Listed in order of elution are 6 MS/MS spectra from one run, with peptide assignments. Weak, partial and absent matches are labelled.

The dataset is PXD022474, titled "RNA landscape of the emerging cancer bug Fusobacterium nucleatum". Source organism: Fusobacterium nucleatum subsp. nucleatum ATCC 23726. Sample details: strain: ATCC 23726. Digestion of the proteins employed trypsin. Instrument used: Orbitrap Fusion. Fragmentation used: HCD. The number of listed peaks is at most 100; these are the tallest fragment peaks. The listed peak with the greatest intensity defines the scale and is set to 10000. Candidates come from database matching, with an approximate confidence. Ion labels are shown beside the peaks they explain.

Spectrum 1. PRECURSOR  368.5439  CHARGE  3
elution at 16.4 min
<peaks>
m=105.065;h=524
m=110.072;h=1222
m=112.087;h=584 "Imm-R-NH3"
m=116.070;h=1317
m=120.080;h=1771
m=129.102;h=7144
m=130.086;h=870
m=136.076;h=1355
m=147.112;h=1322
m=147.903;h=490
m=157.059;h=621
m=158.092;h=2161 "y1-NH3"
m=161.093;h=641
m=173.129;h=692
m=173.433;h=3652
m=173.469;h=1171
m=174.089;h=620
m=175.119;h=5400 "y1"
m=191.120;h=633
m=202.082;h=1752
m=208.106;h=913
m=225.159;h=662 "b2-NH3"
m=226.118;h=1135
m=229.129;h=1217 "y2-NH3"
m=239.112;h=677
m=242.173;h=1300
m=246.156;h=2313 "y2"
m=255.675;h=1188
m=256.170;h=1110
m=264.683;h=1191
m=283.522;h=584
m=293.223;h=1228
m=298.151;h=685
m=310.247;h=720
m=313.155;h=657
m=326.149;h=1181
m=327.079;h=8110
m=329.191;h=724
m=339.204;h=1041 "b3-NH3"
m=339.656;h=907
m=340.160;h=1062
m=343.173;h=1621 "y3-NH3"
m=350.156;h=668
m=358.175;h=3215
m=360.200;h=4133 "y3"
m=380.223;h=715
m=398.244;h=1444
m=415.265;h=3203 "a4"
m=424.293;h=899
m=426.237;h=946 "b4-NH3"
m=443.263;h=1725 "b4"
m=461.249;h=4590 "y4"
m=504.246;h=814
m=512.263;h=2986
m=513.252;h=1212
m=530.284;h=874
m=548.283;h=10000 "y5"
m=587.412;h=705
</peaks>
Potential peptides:
#1 IKNSISTNAR	0.95
Calculated mass: 1102.6095 Da
Precursor error: +0.4 ppm
Explained intensity: 39%
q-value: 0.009
Protein's organism: Fusobacterium nucleatum

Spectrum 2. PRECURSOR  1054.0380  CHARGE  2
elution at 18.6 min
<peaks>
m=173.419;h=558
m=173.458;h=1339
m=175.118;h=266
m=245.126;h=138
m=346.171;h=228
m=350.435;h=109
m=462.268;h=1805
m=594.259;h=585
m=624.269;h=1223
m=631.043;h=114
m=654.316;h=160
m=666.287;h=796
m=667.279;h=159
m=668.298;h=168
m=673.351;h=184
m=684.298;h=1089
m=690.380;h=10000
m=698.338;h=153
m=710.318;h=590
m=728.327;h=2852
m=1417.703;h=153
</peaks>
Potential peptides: unknown

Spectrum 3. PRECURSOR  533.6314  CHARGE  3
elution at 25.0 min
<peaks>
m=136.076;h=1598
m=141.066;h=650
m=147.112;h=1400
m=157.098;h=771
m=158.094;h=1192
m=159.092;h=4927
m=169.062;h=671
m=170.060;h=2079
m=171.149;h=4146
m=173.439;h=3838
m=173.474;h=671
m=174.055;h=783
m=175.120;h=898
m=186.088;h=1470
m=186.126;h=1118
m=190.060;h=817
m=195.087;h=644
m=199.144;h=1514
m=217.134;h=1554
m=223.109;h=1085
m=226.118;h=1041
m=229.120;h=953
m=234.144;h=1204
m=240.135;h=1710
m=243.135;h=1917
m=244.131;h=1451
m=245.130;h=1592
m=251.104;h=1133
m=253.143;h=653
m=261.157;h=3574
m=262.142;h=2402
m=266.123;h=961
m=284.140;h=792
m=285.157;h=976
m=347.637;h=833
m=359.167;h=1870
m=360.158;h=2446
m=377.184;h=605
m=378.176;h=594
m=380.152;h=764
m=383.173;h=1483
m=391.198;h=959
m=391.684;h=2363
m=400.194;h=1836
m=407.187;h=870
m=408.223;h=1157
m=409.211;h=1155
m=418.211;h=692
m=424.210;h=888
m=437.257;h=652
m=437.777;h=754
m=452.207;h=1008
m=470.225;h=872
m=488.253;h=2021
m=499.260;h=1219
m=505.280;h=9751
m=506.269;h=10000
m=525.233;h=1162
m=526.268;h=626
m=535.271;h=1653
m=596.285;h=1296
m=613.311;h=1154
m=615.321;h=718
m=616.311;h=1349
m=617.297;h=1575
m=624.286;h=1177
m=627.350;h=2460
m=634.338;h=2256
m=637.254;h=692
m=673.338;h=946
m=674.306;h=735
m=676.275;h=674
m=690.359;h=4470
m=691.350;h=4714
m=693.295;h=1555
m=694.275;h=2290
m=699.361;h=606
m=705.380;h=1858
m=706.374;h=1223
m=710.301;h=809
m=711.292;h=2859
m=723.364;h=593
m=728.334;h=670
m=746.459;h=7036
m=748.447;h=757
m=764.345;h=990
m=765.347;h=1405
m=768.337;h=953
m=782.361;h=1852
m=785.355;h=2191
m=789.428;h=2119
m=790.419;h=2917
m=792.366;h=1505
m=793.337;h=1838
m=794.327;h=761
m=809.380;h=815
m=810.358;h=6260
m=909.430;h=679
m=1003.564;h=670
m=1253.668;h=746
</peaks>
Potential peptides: no reliable match

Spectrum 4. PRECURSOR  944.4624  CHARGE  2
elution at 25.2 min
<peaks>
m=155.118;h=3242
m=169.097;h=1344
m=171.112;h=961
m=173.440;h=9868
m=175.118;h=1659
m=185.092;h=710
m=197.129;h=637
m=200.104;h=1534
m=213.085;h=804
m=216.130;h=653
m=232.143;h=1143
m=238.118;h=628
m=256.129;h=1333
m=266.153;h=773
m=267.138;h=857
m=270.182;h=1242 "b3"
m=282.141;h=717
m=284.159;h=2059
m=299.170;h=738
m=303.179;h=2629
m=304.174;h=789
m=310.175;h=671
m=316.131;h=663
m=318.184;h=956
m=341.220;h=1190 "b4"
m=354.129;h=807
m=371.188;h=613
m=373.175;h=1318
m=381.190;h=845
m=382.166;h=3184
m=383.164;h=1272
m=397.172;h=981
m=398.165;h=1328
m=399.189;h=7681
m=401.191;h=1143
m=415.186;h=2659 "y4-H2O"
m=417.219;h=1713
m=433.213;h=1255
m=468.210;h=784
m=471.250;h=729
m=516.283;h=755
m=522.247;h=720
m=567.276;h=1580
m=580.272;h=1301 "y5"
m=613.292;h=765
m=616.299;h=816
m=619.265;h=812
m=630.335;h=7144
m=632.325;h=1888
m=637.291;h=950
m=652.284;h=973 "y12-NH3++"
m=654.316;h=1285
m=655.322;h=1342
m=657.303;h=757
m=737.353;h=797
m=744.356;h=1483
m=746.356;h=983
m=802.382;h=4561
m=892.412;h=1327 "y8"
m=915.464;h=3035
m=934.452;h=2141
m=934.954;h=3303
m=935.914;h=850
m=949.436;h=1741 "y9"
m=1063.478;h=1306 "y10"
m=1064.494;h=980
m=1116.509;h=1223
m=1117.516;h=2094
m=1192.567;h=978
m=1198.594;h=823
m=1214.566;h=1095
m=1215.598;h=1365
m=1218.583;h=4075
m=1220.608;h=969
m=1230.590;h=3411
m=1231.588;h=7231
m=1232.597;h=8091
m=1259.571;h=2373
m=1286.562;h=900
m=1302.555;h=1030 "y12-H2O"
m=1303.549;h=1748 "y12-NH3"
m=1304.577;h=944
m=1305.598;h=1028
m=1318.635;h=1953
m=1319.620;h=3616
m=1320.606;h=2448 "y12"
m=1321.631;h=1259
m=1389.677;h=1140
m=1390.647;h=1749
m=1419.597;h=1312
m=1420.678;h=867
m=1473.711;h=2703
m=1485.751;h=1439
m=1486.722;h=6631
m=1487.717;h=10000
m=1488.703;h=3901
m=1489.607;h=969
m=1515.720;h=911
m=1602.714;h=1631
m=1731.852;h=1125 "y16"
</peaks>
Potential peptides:
#1 VGIAQVQENGPSQFDGNK	0.80

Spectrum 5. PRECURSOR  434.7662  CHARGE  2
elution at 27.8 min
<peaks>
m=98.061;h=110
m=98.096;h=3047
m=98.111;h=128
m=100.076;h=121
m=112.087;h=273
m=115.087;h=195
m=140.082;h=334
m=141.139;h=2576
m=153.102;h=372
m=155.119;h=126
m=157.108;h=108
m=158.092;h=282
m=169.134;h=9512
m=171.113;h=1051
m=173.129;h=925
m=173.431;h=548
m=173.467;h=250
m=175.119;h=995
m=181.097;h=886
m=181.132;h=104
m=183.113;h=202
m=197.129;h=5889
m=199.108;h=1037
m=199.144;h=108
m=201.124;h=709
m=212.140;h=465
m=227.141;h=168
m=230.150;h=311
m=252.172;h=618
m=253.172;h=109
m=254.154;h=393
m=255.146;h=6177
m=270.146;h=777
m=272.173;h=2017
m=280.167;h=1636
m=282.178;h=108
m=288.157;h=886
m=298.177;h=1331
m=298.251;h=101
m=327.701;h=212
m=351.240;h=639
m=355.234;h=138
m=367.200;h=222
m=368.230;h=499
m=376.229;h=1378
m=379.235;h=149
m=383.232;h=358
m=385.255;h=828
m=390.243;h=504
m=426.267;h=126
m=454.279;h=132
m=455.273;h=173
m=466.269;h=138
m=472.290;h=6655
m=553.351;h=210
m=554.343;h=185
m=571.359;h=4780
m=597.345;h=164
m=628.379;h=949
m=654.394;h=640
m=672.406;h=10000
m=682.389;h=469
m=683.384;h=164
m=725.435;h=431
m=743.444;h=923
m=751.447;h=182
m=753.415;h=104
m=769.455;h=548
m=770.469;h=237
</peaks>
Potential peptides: not identified

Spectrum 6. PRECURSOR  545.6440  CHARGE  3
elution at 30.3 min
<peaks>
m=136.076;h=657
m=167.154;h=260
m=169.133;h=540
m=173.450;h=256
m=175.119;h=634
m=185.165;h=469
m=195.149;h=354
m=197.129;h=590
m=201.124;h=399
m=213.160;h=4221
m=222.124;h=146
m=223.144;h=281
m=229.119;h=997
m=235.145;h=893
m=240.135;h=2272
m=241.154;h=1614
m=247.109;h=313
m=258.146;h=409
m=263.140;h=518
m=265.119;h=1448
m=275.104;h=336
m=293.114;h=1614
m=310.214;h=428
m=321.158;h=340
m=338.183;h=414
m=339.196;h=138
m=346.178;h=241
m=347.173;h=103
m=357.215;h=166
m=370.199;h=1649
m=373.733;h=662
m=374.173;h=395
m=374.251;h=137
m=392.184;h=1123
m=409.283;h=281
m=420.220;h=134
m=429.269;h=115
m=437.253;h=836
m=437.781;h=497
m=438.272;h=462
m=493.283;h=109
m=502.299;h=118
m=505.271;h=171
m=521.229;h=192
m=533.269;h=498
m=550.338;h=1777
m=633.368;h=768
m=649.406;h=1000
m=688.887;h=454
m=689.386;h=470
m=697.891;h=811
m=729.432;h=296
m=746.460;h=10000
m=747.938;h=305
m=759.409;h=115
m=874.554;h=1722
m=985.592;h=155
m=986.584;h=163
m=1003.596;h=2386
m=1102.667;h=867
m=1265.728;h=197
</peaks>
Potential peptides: none found